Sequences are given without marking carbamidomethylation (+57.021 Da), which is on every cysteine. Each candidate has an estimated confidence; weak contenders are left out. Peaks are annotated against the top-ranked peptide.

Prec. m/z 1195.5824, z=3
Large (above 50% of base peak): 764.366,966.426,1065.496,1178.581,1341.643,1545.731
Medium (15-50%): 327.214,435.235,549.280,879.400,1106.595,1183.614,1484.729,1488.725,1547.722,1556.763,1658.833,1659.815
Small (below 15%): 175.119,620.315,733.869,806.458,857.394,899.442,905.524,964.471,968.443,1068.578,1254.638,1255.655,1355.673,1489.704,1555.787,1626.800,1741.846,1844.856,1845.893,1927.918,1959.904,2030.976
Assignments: 175.119 [y1], 435.235 [y3], 549.280 [y4], 620.315 [y5], 764.366 [y7], 879.400 [y8], 966.426 [y9], 1065.496 [y10], 1178.581 [y11], 1341.643 [y12], 1488.725 [y13], 1545.731 [y14], 1658.833 [y15], 1844.856 [y17], 327.214 [b3], 806.458 [b8], 905.524 [b9], 1068.578 [b10], 1183.614 [b11], 1254.638 [b12], 1355.673 [b13], 1484.729 [b14], 1555.787 [b15], 1626.800 [b16], 899.442 [b18(2+)], 733.869 [b14-18(2+)]
Match: GLRPPVGEVYDATEAANGELGFYLVSDGSANPYR, probability 0.99
PTMs: none; Theoretical neutral mass: 3583.7219 Da; Cleavages seen: 25 of 33; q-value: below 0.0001; Source protein: NADH-quinone oxidoreductase subunit C/D (nuoC, Q6MIR5); Residues: 485-518; Measured neutral mass: 3583.725 Da; Order not shown by the fragments: G1-R3, P4-E8, G28-S29, P32-Y33

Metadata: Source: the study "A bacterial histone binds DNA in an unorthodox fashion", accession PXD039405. The sample: organism: Bdellovibrio bacteriovorus; material: cells; extract: whole cell extract; method: Q Exactive, HCD, 120 min gradient. Protein digestion was performed with trypsin. Fragmentation type: HCD.